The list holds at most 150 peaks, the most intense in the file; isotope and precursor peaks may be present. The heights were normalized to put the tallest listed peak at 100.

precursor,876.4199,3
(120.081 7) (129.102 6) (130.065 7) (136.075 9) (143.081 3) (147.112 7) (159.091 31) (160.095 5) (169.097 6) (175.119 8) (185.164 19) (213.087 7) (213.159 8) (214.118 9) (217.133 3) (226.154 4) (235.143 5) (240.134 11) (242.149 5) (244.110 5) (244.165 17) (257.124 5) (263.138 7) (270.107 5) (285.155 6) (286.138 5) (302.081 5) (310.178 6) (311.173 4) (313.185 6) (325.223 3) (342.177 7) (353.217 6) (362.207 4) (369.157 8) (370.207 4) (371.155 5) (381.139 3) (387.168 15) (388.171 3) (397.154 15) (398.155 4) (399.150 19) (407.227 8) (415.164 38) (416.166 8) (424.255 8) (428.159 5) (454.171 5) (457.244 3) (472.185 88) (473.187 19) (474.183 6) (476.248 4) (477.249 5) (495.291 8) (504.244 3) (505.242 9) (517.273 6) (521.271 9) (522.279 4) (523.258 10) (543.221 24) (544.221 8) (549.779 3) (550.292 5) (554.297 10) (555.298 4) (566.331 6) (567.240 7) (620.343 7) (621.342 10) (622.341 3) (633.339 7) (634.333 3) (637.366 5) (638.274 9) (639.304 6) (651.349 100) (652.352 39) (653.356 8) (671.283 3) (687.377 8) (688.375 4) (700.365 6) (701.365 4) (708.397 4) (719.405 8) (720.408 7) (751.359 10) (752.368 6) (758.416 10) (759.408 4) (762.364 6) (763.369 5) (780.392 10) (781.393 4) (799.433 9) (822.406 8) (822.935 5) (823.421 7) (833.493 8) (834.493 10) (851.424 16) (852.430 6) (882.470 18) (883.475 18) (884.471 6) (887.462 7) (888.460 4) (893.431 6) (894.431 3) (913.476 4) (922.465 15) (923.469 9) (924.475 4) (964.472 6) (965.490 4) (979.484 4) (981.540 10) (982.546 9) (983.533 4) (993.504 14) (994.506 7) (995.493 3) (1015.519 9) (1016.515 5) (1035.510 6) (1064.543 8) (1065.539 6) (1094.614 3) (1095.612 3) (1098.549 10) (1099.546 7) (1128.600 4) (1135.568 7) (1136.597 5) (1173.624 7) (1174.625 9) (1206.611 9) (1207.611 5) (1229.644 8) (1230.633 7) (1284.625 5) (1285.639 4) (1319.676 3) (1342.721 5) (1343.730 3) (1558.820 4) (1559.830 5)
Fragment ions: 147.11 y1, 310.18 y2, 457.24 y3, 554.30 y4, 651.35 y5, 780.39 y6, 851.42 y7, 922.47 y8, 993.50 y9, 1064.54 y10, 1135.57 y11, 1206.61 y12, 1558.82 y16, 302.08 b3, 415.16 b4, 472.19 b5, 543.22 b6, 671.28 b7, 129.10 y1-H2O, 397.15 b4-H2O, 454.17 b5-H2O, 387.17 a4, 214.12 internal-AAA, 240.13 internal-PAA, 242.15 internal-LGA, 257.12 internal-GAQ, 270.11 internal-PDG, 285.16 internal-AAAA, 353.22 internal-PAAL, 370.21 internal-LGAQ, 399.15 internal-PDGE, 424.26 internal-PAALA, 495.29 internal-PAALAA, 505.24 internal-PPFY, 567.24 internal-PDGEPA, 120.08 imm F, 136.08 imm Y, 388.17 a4 iso1, 398.16 b4-H2O iso1, 416.17 b4 iso1, 473.19 b5 iso1, 544.22 b6 iso1, 555.30 y4 iso1, 652.35 y5 iso1, 653.36 y5 iso2, 781.39 y6 iso1, 852.43 y7 iso1, 923.47 y8 iso1, 924.48 y8 iso2, 994.51 y9 iso1, 1065.54 y10 iso1, 1207.61 y12 iso1, 1559.83 y16 iso1
Likeliest peptide: C(pyrocam)GTLGAQPDGEPAALAAAAAAEPPFYK, moderate
Neutral mass: 2626.238 Da

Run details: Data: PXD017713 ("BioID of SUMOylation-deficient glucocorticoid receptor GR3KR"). The biological source of the sample is Homo sapiens. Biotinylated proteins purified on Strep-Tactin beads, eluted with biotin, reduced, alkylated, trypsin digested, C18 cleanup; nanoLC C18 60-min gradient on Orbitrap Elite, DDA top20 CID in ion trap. Experimental condition: strain: Flp-In 293 T-REx; material: cells; genotype: BirA*-GR3KR SUMOylation-deficient glucocorticoid receptor (K277,293,703R), tetracycline-inducible; treatment: dexamethasone; time: 6 h; extract: Strep-Tactin biotin pull-down. The protease used was trypsin. The instrument was LTQ Orbitrap Elite, and the fragmentation method was HCD.